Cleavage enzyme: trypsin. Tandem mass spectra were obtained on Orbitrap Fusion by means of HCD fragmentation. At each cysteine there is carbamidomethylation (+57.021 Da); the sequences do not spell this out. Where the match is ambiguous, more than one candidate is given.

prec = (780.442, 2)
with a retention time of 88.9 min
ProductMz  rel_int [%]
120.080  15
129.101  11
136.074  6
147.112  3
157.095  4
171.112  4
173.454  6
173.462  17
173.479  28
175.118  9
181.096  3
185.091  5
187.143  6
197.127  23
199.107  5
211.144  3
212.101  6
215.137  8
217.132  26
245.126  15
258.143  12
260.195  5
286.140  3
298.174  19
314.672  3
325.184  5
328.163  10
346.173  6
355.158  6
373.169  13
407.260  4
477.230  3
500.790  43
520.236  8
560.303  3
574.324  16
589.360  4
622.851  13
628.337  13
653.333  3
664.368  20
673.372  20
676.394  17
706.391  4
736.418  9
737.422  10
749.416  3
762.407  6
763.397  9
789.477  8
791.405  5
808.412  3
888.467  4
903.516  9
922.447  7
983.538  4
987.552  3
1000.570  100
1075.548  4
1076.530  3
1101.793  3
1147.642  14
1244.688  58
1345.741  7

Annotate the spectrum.
1000.570 y9 | 1244.688 y11 | 500.790 y9^2 | 217.132 internal PF-CO | 197.127 b2-H2O | 664.368 y12-H2O^2 | 673.372 y12^2 | 298.174 b3-H2O | 676.394 y6 | 574.324 y10^2 | 245.126 internal PF | 120.080 immonium F | 1147.642 y10 | 622.851 y11^2 | 328.163 internal TPF-H2O | 175.118 y1 | 903.516 y8 | 789.477 y7 | 215.137 b2 | 1345.741 y12 | 346.173 internal TPF | 187.143 a2 | 212.101 internal PN | 325.184 internal PNL | 199.107 internal TP | 589.360 y5 | 171.112 internal TP-CO | 983.538 y9-NH3 | 560.303 b5 | 181.096 internal TP-H2O

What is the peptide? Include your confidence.
ITTPFPNLSSLTLR, probability 99%

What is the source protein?
Vimentin (ROHU_019683, A0A498N8B5), residues 402 to 415; it is shared, with other genes numbering 1.

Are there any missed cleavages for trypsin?
The peptide contains none.

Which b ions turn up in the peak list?
b2 and b5.

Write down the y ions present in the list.
y1, y5, y6, y7, y8, y9, y10, y11 and y12.